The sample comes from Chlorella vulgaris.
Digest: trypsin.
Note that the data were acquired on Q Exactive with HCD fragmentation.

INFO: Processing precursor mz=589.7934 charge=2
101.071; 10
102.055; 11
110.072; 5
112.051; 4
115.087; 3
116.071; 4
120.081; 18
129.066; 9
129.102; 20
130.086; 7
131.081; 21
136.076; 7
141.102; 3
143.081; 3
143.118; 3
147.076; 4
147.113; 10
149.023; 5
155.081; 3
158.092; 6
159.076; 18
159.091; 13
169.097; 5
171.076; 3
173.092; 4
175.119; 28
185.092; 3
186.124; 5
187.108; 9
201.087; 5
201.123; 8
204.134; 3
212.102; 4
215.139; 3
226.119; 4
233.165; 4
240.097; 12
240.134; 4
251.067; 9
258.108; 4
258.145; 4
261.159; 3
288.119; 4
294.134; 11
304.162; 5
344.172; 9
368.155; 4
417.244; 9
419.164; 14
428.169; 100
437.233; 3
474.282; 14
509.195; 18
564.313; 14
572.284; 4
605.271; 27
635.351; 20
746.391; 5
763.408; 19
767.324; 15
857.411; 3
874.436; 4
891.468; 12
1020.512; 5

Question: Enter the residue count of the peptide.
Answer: Length: 10 residues.

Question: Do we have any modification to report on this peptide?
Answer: No reportable modification.

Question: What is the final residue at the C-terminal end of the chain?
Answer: Arginine, R.

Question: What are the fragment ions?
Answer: 175.119 (y1) | 304.162 (y2) | 417.244 (y3) | 564.313 (y4) | 635.351 (y5) | 763.408 (y6) | 891.468 (y7) | 1020.512 (y8) | 159.076 (b2) | 288.119 (b3) | 158.092 (y1-NH3) | 874.436 (y7-NH3) | 437.233 (y7-H2O++) | 857.411 (b8-H2O) | 131.081 (a2) | 101.071 (imm(Q)) | 102.055 (imm(E)) | 120.081 (imm(F))

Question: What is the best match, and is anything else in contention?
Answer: SAEQQAFLER
Assignment confidence: very strong, 99%

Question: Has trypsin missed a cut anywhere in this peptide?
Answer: None were missed.

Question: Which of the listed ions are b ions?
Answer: b2 and b3.